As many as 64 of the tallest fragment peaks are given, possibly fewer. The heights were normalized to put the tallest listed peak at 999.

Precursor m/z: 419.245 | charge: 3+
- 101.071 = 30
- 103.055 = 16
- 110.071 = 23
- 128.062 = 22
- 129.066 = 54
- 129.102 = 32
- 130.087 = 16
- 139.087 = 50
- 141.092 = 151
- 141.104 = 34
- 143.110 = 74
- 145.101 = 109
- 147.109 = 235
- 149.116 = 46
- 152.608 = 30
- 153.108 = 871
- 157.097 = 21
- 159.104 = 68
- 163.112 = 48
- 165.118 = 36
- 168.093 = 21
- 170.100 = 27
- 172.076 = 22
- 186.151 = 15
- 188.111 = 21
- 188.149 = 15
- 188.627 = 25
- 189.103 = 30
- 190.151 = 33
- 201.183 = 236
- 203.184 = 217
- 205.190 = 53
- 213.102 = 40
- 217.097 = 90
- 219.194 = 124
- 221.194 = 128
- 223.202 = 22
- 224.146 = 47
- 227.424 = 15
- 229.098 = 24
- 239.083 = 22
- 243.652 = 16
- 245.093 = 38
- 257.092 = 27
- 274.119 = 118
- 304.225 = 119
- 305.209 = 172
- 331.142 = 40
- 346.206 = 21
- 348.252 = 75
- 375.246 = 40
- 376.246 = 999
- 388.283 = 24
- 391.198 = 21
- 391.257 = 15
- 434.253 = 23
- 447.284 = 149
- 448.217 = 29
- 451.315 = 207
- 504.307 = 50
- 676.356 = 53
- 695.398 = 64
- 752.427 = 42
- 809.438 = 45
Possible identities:
- [iTRAQ8plex]-AAGGQDK[iTRAQ8plex] selected as M+1 | 55%
- [iTRAQ8plex]-AAGLLSTYR | 5%
The evidence is split between these peptides.
Measured neutral mass: 1254.713 Da (M+1 peak)
Explained peaks (first sequence): imm Q 101.07 | a1 348.25 | b1 376.25 | b2 447.28 | y1 451.32 | b3 504.31

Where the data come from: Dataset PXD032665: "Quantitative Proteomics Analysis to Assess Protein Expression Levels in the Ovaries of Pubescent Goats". The biological material was derived from Capra hircus. Experimental condition: strain: Anhui white goat; material: ovary; itraq mix: prepubertal and pubertal ovaries. The peptides result from digestion with trypsin. Which instrument? Q Exactive HF.